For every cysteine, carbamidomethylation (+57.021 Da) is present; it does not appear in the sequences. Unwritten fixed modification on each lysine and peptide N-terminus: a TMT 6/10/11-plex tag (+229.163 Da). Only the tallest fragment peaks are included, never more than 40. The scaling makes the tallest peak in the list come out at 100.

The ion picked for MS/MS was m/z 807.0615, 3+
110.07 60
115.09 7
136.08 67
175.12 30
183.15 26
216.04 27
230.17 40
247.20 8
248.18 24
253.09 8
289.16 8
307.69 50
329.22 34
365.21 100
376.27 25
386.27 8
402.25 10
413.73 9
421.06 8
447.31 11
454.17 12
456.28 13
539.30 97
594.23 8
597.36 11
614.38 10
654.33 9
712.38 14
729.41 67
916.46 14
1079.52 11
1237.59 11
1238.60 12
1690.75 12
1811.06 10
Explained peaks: 365.21 (b4^2); 136.08 (imm(Y)); 729.41 (b4); 307.69 (b3^2); 230.17 (cleaved tag); 216.04 (imm(Y(ph))); 376.27 (y1); 712.38 (b4-17); 1690.75 (y10); 597.36 (b3-17); 614.38 (b3)
Assignment: LDRDEERAY(ph)VLY(ph)MK, 60% or something unlisted, 40%
Observed mass: 2418.163 Da

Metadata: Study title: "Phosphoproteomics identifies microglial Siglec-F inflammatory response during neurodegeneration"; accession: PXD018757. Taxon: Mus musculus. Sample conditions: method: TMT labelled, phosphopeptide enrichment, LC-MS/MS; extract: phosphotyrosine enrichment. The protease used was trypsin. Fragmentation method: HCD.